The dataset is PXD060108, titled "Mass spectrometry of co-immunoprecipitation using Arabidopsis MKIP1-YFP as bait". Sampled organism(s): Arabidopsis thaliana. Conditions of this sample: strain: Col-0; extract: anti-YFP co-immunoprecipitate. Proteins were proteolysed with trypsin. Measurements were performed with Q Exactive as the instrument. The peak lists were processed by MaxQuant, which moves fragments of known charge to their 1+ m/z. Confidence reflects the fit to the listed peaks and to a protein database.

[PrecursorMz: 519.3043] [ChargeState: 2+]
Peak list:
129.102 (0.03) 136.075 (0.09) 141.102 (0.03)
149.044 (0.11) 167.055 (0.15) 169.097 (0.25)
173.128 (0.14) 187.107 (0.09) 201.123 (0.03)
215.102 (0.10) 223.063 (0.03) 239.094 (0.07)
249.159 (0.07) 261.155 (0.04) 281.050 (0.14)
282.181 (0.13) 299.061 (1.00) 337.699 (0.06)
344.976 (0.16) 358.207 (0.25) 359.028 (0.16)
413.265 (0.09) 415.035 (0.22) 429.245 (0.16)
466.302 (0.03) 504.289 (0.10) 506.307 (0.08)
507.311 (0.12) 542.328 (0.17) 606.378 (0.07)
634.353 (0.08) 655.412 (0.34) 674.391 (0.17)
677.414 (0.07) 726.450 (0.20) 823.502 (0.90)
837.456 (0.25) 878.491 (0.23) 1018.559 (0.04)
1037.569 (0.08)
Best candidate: VDPALIAPNK
Confidence: very high, 99%
Modified residues: none
Chemical formula: C47H80N12O14
Calculated mass: 1036.5917 Da
Error: +2.3 ppm
Matched intensity: 37%
Bond coverage: 7 of 9
Neutral mass: 1036.594 Da
Order not fixed by the main ion series: V1-D2, N9-K10
Peak identities:
m/z 129.102: y1-H2O
m/z 187.107: a2
m/z 215.102: b2
m/z 261.155: y2
m/z 282.181: int. PAL
m/z 358.207: y3
m/z 429.245: y4
m/z 466.302: int. PALIA
m/z 542.328: y5
m/z 655.412: y6
m/z 726.450: y7
m/z 823.502: y8